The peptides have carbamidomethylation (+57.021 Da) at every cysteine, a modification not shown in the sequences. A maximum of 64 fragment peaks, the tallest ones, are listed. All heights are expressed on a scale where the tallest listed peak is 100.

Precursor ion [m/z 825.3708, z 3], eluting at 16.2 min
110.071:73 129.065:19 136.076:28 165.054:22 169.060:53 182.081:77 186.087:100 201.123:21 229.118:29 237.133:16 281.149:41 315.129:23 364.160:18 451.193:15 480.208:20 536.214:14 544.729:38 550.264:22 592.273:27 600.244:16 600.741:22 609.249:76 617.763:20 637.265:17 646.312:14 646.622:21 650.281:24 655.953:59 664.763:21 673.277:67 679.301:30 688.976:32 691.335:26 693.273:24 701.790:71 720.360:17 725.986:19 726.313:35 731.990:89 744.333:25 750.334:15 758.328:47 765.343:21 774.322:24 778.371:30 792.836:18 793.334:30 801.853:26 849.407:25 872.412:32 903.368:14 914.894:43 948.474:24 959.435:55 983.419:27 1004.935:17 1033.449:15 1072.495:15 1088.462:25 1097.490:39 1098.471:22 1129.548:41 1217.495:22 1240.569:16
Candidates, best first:
* GQEQGHHGQEEQGLSPEHVEVY: 99%
PTMs: none
Error: +0.5 ppm
Intensity explained: 69%
Precursor neutral mass: 2473.091 Da
Specificity: one end was not made by the enzyme
Residues the ladder does not order: G1-Q2, Q4-H6, G8-Q9, P16-E17, V19-E20
Peak labels: 110.07 = immonium H, 136.08 = immonium Y, 169.06 = b(2)-NH3, 182.08 = y(1), 186.09 = b(2), 201.12 = int LS, 229.12 = int VE, 237.13 = int HV, 281.15 = y(2), 315.13 = b(3), 364.16 = int PEH, 451.19 = int SPEH, 480.21 = b(9)²⁺, 536.21 = b(10)-NH3²⁺, 544.73 = b(10)²⁺, 592.27 = int PEHVE, 600.24 = b(11)-H2O²⁺, 600.74 = b(11)-NH3²⁺, 609.25 = b(11)²⁺, 637.27 = b(6), 646.31 = y(5), 664.76 = b(12)-NH3²⁺, 673.28 = b(12)²⁺, 691.34 = int PEHVEV, 693.27 = b(13)-NH3²⁺, 701.79 = b(13)²⁺, 758.33 = b(14)²⁺, 774.32 = b(7), 792.84 = b(15)-H2O²⁺, 793.33 = b(15)-NH3²⁺, 801.85 = b(15)²⁺, 872.41 = y(7), 914.89 = b(17)²⁺, 959.44 = y(8), 983.42 = b(18)²⁺, 1088.46 = b(10), 1097.49 = b(20)²⁺, 1129.55 = y(10), 1217.50 = b(11), 1240.57 = y(11)-NH3

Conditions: Sample from Homo sapiens. The sample: material: sperm; extract: acid-extracted protamines, gel bands of protamine 1 and 2. Proteins were cut into peptides with chymotrypsin. The experiment used Orbitrap Fusion Lumos as its mass spectrometer.